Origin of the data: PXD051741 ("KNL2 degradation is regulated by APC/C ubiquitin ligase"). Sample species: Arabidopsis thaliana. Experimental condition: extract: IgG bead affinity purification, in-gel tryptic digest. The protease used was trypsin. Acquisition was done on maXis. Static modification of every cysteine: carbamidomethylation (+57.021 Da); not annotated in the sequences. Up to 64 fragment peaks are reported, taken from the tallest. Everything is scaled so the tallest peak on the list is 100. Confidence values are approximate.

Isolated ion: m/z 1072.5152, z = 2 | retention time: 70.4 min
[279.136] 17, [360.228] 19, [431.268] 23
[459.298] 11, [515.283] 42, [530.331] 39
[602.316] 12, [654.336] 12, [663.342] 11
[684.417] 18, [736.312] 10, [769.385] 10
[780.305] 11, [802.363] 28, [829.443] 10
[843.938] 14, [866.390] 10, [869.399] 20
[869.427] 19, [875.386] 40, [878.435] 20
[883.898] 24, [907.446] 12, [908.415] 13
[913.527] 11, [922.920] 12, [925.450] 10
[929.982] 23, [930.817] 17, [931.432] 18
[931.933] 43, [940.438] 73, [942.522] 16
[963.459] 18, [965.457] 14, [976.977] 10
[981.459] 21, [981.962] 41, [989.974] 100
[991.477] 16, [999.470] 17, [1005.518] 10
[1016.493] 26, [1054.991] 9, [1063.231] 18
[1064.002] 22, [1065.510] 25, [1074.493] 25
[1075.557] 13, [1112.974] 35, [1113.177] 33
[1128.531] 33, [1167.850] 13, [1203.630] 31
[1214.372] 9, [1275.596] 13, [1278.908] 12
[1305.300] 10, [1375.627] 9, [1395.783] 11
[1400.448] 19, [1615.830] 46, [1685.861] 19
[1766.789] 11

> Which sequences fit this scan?
QLQHFSQFPDFNNYLVF
Certainty: 99%
Alternative assignments: none

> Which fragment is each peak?
360.23 y3-H2O; 654.34 b5; 769.39 y6; 802.36 b13²⁺; 869.43 b7; 875.39 b14-NH3²⁺; 883.90 b14²⁺; 931.43 b15-H2O²⁺; 931.93 b15-NH3²⁺; 940.44 b15²⁺; 981.46 b16-NH3²⁺; 981.96 b16-NH3²⁺ M+1; 989.97 b16²⁺; 999.47 b8-NH3; 1016.49 b8; 1064.00 precursor-NH3²⁺; 1128.53 y9; 1275.60 y10; 1375.63 b11; 1766.79 b14

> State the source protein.
Transportin-1 (TRN1, Q8H0U4), residues 40 to 56; it is shared, with other genes numbering 2.

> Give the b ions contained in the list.
b5, b7, b8, b11, b13, b14, b15 and b16.

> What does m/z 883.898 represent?
The ion b14²⁺ accounts for m/z 883.898: the first 14 residues (QLQHFSQFPDFNNY), charge 2+.